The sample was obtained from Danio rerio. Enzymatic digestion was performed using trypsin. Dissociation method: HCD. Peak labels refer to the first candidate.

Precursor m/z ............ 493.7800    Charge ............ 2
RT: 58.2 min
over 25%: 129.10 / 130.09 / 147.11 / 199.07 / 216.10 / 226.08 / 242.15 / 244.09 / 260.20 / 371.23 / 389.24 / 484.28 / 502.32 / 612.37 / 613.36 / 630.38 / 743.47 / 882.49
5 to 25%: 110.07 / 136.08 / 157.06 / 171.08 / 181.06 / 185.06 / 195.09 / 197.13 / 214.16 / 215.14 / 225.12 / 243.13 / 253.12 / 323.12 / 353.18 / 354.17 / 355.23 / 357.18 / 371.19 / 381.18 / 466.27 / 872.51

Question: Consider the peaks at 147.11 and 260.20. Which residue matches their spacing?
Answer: The spacing of 113.09 matches leucine or isoleucine (L/I), whose residue mass is 113.08.

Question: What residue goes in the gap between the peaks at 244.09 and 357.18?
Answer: Gap 113.09: leucine or isoleucine (L/I), residue mass 113.08.

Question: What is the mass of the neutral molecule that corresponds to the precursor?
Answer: Evaluating 2 × (m/z − 1.00728) gives 985.545 Da.

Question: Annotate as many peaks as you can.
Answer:
* 743.47 = y6
* 216.10 = a2
* 244.09 = b2
* 260.20 = y2
* 630.38 = y5
* 613.36 = y5-NH3
* 147.11 = y1
* 502.32 = y4
* 242.15 = internal LQ
* 371.23 = y3-H2O
* 389.24 = y3
* 129.10 = y1-H2O
* 226.08 = b2-H2O
* 484.28 = internal ELQI
* 130.09 = y1-NH3
* 612.37 = y5-H2O
* 371.19 = internal ELQ
* 225.12 = internal EL-H2O
* 357.18 = b3
* 243.13 = internal EL
* 353.18 = internal ELQ-H2O
* 355.23 = internal LQI
* 872.51 = y7
* 215.14 = internal EL-CO
* 214.16 = internal LQ-CO

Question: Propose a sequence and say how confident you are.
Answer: NELQIELK (secure, 99%)

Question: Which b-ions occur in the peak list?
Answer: b2 and b3.

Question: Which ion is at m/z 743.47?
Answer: m/z 743.47 is labelled y6, which refers to the last 6 residues (LQIELK), charge 1+.

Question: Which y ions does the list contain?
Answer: y1, y2, y3, y4, y5, y6 and y7.

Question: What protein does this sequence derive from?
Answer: Myosin-9a isoform X1 (myh9a, A0A8M2BD16), residues 1231 to 1238.